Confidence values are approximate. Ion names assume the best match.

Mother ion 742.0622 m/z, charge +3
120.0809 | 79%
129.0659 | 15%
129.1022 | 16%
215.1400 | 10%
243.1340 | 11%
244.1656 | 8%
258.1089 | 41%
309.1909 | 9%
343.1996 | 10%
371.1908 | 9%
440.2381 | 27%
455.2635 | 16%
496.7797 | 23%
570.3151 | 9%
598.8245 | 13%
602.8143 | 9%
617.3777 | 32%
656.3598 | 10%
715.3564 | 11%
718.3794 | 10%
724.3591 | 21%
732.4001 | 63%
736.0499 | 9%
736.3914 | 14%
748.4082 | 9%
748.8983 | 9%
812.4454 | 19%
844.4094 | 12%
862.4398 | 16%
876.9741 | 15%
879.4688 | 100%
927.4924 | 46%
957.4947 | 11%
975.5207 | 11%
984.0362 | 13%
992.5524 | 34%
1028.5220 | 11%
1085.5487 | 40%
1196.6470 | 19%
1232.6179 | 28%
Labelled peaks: 617.38 is y5+, 309.19 is y5++, 732.40 is y6+, 879.47 is y7+, 440.24 is y7++, 992.55 is y8+, 496.78 is y8++, 570.32 is y9++, 1196.65 is y10+, 598.82 is y10++, 812.45 is y14++, 876.97 is y15++, 927.49 is y16++, 984.04 is y17++, 656.36 is y17+++, 718.38 is y19+++, 129.07 is b2+, 258.11 is b3+, 371.19 is b4+, 844.41 is b8+, 957.49 is b9+, 1028.52 is b10+, 1085.55 is b11+, 1232.62 is b12+, 129.10 is y1-H2O+, 862.44 is y7-NH3+, 975.52 is y8-NH3+, 343.20 is a4+, 736.05 is precursor-H2O+++, 736.39 is precursor-NH3+++, 215.14 is IT internal, 243.13 is EI internal, 120.08 is F immonium
Sequences that fit:
* AGEITEKDLAGFLFDSLRNK (0.99)
Mods: none
Calculated monoisotopic mass: 2223.1535 Da
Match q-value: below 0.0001
Taxon: Cellulophaga lytica
Stretches of unproven order: K7-D8, S16-K20

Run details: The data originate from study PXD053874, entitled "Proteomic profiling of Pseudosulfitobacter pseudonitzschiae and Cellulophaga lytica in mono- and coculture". Species listed for the study: Cellulophaga lytica and Pseudosulfitobacter pseudonitzschiae. The sample: material: cells from agar colonies; medium: RMAR agar (1.2% agar). The digestion used trypsin. Setup: Orbitrap Exploris 480, HCD.